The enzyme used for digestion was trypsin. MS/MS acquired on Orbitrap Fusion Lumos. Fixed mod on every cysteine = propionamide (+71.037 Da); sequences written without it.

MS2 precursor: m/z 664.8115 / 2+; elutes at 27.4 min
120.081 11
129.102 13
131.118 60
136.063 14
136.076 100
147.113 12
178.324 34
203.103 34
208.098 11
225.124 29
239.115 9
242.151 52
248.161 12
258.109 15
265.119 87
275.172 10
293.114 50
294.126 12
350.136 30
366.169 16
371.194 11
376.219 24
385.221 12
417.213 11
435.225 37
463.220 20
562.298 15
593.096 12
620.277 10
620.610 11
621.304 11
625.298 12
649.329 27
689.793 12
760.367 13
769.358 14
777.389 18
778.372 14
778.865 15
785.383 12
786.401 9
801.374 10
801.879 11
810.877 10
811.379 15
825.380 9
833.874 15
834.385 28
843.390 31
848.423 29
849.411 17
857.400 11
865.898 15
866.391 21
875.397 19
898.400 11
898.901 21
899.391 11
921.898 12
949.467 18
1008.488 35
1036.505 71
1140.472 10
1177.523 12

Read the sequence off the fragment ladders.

Neutral mass 1327.608 Da (precursor m/z 664.8115, 2+).

For the y series, read from the C-terminus and start from water plus a proton (19.018):
y1 147.113: +128.095 = K
y2 275.172: +128.059 = Q
y3 376.219: +101.047 = T
y4 562.298: +186.079 = W
y5 649.329: +87.031 = S
y6 777.389: +128.060 = Q
y7 848.423: +71.034 = A
y8 949.467: +101.044 = T
y9 1036.505: +87.038 = S
MH+ minus the last y ion: 292.11 = a gap, perhaps E + Y

These steps get as far as <292.11>STAQSWTQK, leaving the gaps open.

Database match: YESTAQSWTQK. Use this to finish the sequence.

292.11 = YE (calculated 292.106)
Whole peptide: calculated 1327.604 Da, measured 1327.608.

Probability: 99%
Fragment annotation: y1-H2O 129.102, imm Y 136.076, y1 147.113, a2 265.119, y2 275.172, b2 293.114, y3 376.219, y4 562.298, y5 649.329, y6-NH3 760.367, y6 777.389, y7 848.423, y8 949.467, y9 1036.505